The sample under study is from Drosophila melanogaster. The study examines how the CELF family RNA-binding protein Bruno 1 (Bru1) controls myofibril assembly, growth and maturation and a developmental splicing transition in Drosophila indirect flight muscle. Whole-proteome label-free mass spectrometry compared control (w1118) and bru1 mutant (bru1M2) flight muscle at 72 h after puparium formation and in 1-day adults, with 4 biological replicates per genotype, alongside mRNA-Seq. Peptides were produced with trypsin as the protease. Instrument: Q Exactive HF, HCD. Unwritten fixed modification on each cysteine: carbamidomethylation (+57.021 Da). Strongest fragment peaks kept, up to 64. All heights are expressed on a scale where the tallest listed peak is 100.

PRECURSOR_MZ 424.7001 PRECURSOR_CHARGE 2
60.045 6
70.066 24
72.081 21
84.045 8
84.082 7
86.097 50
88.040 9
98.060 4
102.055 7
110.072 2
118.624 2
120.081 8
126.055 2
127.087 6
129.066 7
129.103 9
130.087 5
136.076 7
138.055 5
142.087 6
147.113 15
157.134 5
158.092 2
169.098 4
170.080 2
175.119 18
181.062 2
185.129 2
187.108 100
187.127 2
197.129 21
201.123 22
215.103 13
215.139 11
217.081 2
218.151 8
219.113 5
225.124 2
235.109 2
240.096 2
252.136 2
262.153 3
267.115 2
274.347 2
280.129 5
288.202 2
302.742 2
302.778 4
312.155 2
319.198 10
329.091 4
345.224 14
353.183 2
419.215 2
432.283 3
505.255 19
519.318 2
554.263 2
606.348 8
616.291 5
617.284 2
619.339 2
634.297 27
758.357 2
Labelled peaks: 175.119 (y1 +R), 288.202 (y2 +L), 345.224 (y3 +G), 505.255 (y4 +C), 634.297 (y5 +E), 215.103 (b2 +DV), 158.092 (y1-NH3), 616.291 (y5-H2O), 88.040 (a1), 187.108 (a2), 72.081 (V immonium), 84.045 (E-H2O immonium), 86.097 (L/I immonium), 102.055 (E immonium)
Hits:
- DVECGLR (0.98)
PTMs: only the fixed ones; Chemical formula: C33H57N11O13S; Calculated mass: 847.3858 Da; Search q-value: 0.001; Source protein: RE37995p (mIF2, Q8MS23); Taxon: Drosophila melanogaster; Order not fixed by the main ion series: D1-V2